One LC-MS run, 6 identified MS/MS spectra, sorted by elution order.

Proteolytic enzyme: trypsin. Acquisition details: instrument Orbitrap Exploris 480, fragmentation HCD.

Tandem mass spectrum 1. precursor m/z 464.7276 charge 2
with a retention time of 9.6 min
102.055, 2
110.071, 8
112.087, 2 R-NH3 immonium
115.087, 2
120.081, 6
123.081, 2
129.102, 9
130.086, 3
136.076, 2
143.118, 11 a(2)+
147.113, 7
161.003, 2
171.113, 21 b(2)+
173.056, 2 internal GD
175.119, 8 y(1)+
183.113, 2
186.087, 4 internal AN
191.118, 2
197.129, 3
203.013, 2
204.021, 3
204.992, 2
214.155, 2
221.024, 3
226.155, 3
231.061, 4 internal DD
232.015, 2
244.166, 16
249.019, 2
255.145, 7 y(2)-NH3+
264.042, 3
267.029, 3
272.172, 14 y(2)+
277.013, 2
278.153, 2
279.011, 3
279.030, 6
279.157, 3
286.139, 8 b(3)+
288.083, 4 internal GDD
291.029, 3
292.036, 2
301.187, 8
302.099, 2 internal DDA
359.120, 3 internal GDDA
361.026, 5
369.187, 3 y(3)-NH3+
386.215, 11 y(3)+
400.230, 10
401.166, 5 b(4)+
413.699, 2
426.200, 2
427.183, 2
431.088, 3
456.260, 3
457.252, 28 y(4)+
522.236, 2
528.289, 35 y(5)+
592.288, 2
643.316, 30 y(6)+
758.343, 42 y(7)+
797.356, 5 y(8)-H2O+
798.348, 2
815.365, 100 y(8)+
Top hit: LGDDAANPR
P(correct): 99%
Calculated monoisotopic mass: 927.4410 Da; Bond coverage: 8 of 8; Order not fixed by the main ion series: none

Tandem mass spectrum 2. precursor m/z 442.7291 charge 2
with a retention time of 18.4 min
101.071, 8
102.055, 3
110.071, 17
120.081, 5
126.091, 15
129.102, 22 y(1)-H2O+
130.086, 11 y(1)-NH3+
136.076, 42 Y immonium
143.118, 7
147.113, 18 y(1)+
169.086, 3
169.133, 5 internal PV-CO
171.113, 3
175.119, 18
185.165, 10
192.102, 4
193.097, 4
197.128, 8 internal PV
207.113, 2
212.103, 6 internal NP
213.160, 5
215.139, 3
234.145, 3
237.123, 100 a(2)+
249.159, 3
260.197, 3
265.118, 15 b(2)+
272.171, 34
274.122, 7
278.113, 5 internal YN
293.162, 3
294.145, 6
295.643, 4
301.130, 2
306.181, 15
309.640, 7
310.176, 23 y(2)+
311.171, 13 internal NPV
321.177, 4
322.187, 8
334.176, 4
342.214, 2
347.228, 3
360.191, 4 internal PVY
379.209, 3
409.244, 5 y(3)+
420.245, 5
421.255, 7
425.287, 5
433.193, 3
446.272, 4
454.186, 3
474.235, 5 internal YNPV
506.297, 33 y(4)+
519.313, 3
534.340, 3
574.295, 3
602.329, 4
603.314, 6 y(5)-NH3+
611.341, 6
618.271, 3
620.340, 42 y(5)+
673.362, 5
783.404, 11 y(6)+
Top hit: TYNPVYK
P(correct): 99%
Calculated monoisotopic mass: 883.4440 Da; Bond coverage: 6 of 6; Species: Streptomyces albidoflavus; Order not fixed by the main ion series: none

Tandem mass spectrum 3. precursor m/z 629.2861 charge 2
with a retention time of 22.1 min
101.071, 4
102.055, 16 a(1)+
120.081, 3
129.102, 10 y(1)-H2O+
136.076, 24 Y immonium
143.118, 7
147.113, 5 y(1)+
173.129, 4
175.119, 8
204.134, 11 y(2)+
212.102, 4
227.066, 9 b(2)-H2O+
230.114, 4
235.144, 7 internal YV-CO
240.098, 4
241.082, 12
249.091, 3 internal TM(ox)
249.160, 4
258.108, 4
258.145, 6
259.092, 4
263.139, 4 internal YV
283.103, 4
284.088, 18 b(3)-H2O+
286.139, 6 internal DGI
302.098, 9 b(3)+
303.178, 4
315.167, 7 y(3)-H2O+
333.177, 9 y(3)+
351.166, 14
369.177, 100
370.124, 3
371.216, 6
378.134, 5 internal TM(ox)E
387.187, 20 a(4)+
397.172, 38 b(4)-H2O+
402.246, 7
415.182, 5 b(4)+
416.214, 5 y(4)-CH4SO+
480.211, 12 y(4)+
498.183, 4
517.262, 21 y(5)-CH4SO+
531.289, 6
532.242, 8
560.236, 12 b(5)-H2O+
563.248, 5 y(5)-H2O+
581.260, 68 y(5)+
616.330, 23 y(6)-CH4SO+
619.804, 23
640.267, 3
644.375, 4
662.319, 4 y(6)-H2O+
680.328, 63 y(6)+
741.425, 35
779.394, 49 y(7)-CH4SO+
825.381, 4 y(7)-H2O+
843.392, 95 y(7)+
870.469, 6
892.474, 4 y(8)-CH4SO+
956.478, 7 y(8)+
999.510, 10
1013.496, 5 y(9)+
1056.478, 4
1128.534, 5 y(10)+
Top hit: EDGIYVTM(ox)EGK
P(correct): 99%
Calculated monoisotopic mass: 1256.5595 Da; Bond coverage: 10 of 10; Order not fixed by the main ion series: none

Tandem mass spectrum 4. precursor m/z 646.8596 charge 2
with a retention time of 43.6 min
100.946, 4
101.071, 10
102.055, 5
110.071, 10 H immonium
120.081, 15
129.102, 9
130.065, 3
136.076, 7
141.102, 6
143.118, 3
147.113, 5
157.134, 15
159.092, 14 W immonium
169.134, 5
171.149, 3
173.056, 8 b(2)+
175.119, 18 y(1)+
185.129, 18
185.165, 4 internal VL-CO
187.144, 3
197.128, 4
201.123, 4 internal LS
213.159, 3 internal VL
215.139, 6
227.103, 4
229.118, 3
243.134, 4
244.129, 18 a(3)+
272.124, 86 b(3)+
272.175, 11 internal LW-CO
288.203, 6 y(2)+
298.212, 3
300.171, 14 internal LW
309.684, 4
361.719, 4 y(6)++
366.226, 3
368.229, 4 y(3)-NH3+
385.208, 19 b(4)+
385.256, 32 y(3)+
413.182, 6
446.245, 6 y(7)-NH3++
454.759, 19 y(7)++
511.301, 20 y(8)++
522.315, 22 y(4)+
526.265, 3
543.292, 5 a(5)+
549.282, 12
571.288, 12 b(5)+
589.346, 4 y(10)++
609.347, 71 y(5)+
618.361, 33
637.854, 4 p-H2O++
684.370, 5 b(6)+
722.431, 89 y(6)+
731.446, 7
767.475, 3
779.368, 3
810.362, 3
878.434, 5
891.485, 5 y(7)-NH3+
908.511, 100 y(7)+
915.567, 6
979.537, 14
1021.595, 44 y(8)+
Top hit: DGVLWLSHPLR
P(correct): 99%
Calculated monoisotopic mass: 1291.7037 Da; Bond coverage: 10 of 10; Order not fixed by the main ion series: none

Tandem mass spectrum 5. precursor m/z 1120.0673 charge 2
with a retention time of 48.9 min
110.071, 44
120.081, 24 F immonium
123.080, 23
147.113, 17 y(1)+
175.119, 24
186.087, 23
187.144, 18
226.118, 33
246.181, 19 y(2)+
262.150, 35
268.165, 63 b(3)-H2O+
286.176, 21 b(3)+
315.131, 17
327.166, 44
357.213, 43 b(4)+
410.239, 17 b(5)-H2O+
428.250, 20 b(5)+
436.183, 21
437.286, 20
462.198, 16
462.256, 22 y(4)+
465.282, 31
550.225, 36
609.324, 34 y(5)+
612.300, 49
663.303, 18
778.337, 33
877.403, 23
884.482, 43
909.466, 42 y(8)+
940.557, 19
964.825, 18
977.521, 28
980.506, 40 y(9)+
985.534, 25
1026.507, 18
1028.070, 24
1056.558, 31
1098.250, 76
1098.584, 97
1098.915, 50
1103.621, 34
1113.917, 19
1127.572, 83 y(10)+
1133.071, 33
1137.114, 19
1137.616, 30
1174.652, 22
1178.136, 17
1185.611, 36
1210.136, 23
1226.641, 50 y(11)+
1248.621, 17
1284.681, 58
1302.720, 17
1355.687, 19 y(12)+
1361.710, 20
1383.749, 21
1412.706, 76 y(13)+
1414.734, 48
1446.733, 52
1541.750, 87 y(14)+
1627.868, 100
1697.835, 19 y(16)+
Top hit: ATLAANGVEGEVFASNVFSEVK
P(correct): 99%
Calculated monoisotopic mass: 2238.1168 Da; Bond coverage: 15 of 21; Order not fixed by the main ion series: A1-L3, G7-V8, S15-V17, S19-E20

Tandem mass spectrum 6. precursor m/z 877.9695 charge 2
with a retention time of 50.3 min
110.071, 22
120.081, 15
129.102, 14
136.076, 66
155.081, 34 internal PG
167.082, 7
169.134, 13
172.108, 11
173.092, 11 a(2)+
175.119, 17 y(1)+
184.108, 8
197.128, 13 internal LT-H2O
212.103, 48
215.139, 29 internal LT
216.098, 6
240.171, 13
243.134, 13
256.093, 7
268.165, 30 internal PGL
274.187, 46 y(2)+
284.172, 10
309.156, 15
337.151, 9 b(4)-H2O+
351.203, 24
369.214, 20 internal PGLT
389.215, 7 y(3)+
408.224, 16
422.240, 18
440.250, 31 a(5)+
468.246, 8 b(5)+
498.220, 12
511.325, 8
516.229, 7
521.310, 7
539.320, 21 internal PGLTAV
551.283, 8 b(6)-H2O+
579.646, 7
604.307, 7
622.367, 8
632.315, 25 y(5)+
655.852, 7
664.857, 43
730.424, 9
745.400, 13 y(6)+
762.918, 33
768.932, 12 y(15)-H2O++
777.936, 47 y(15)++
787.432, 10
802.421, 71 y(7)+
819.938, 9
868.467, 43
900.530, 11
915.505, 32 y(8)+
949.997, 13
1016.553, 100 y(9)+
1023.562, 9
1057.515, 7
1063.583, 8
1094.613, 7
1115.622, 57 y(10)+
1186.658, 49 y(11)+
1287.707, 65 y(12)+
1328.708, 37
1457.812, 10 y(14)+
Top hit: EAPGLTAVTIGLGWDVR
P(correct): 90%
Calculated monoisotopic mass: 1753.9363 Da; Bond coverage: 13 of 16; Order not fixed by the main ion series: E1-A2, G4-L5, G13-W14